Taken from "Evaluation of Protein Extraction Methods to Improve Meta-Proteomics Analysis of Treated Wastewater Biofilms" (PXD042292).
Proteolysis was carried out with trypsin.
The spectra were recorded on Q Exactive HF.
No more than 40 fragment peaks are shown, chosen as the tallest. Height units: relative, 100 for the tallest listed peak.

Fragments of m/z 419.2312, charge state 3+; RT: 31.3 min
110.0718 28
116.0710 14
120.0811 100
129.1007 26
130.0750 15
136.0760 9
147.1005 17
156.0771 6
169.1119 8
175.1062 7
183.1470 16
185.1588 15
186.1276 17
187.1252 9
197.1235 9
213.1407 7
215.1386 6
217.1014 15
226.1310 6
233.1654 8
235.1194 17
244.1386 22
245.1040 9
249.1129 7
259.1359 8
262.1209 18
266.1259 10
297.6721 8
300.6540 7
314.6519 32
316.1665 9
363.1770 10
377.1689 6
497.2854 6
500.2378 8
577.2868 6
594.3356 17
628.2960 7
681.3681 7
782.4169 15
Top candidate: FNVLTSPHVNK (confidence 99%)
Monoisotopic mass: 1254.6721 Da
Matched intensity: 35%
Cleavages seen: 5 of 10
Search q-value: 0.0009
Protein: Small ribosomal subunit protein uS10 (rpsJ, S7WKQ2)
Location: 49-59
Protein's organism: Acinetobacter junii
Order taken from the database: F1-N2, V3-L4, H8-K11
Fragment annotation:
110.0718 28 imm H
116.0710 14 n/a
120.0811 100 imm F
129.1007 26 n/a
130.0750 15 n/a
136.0760 9 n/a
147.1005 17 n/a
156.0771 6 n/a
169.1119 8 n/a
175.1062 7 n/a
183.1470 16 n/a
185.1588 15 n/a
186.1276 17 n/a
187.1252 9 n/a
197.1235 9 n/a
213.1407 7 n/a
215.1386 6 n/a
217.1014 15 n/a
226.1310 6 n/a
233.1654 8 n/a
235.1194 17 n/a
244.1386 22 n/a
245.1040 9 n/a
249.1129 7 n/a
259.1359 8 n/a
262.1209 18 b2
266.1259 10 n/a
297.6721 8 y5(2+)
300.6540 7 n/a
314.6519 32 n/a
316.1665 9 n/a
363.1770 10 n/a
377.1689 6 n/a
497.2854 6 y4
500.2378 8 n/a
577.2868 6 n/a
594.3356 17 y5
628.2960 7 n/a
681.3681 7 y6
782.4169 15 y7